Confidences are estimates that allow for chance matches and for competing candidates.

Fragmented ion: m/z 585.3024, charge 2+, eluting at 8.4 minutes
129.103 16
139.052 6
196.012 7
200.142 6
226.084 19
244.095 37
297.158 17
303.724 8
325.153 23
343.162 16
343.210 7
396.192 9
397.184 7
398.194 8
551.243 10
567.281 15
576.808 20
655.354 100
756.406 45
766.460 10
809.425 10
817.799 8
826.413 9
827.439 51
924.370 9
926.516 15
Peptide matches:
  ENVATPSQPAR - almost certain
Mods: none | Chemical formula: C48H80N16O18 | Calculated monoisotopic mass: 1168.5836 Da | Bond coverage: 5 of 10 | Source protein: Yip1 domain-containing protein (C3Y92_18430, A0A4P6HQN7) | Residues: 185-195 | Measured neutral mass: 1168.590 Da | Order not shown by the fragments: E1-N2, P6-Q8, P9-R11
Ions assigned: y3+ (343.210), y6+ (655.354), y7+ (756.406), y8+ (827.439), y9+ (926.516), b2+ (244.095), b3+ (343.162), y8-H2O+ (809.425), b2-H2O+ (226.084), b3-H2O+ (325.153), b4-H2O+ (396.192), internal QPA (297.158)

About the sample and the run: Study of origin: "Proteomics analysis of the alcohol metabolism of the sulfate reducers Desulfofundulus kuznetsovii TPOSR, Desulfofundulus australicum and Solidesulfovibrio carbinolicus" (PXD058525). The sample: material: cells; genotype: wild type; treatment: electron donor: ethanol; dose: 20 mM; medium: sulfate basal medium with cobalt and vitamin B12; time: mid-exponential phase. The digest was prepared with trypsin. Instrument: Orbitrap Exploris 480, HCD.